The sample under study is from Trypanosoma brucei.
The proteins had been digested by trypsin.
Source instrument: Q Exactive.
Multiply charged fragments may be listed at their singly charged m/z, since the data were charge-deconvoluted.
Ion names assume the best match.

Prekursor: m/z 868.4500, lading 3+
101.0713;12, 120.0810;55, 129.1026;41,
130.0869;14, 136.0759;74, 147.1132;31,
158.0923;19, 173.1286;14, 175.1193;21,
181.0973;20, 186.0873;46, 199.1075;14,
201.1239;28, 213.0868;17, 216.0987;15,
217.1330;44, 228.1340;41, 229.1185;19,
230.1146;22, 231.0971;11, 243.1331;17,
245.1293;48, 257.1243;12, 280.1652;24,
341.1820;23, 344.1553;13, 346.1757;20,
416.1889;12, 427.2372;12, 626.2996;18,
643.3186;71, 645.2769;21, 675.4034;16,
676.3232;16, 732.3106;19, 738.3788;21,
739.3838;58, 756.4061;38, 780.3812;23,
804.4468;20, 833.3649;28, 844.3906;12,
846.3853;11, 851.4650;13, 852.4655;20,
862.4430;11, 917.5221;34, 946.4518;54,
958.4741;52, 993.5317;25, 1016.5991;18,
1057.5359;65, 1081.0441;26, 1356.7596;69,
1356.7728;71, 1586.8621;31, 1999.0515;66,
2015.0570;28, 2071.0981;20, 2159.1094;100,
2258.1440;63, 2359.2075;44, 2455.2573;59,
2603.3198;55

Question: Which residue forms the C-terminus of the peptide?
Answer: Lysine [K].

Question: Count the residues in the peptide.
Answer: It has 23 residues.

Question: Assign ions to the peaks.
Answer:
  147.1132 y(1)
  675.4034 y(6)
  804.4468 y(7)
  917.5221 y(8)
  1016.5991 y(9)
  1356.7728 y(12)
  1999.0515 y(18)
  2159.1094 y(19)
  2258.1440 y(20)
  2359.2075 y(21)
  245.1293 b(2)
  346.1757 b(3)
  676.3232 b(6)
  129.1026 y(1)-H2O
  130.0869 y(1)-NH3
  427.2372 b(4)-H2O
  217.1330 a(2)
  862.4430 precursor-H2O^3+
  341.1820 PDK internal
  101.0713 imm. Q
  120.0810 imm. F

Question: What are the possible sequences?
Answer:
1) FPTVC[Carbamidomethyl]AQNESLPDKVLELQSTVK: 99%

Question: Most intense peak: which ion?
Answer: m/z 2159.1094: y(19), the last 19 residues (CAQNESLPDKVLELQSTVK), charge 1+.

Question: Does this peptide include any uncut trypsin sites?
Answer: 1; cleavage was missed after K14.

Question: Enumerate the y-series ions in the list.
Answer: y1, y6, y7, y8, y9, y12, y18, y19, y20 and y21.